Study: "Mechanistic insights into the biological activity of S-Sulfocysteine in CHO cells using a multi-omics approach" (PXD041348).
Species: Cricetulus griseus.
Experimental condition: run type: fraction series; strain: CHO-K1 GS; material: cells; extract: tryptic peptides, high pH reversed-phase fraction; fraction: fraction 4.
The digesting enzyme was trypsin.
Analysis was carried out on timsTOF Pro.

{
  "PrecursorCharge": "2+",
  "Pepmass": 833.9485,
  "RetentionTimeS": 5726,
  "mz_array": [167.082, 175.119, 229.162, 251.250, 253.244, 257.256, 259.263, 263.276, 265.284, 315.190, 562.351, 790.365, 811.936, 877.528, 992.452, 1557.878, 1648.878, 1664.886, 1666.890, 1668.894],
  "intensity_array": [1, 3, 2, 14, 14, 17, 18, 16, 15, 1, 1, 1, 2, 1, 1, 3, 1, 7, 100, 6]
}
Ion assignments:
- 175.119: y1
- 562.351: b3
- 790.365: y6
- 877.528: b6
- 992.452: y8
- 1666.890: precursor
Shortlist:
1. (tmtpro)-GSIITTPC(cam)VVC(cam)R - 90%
PTMs: a TMTpro tag on the N-terminus, carbamidomethylation on C8 and carbamidomethylation on C11 | Chemical formula: C64[13C]7H124N18[15N]2O21S2 | Theoretical neutral mass: 1665.8867 Da | Explained intensity: 48% | Order not fixed by the main ion series: G1-I3, P7-C11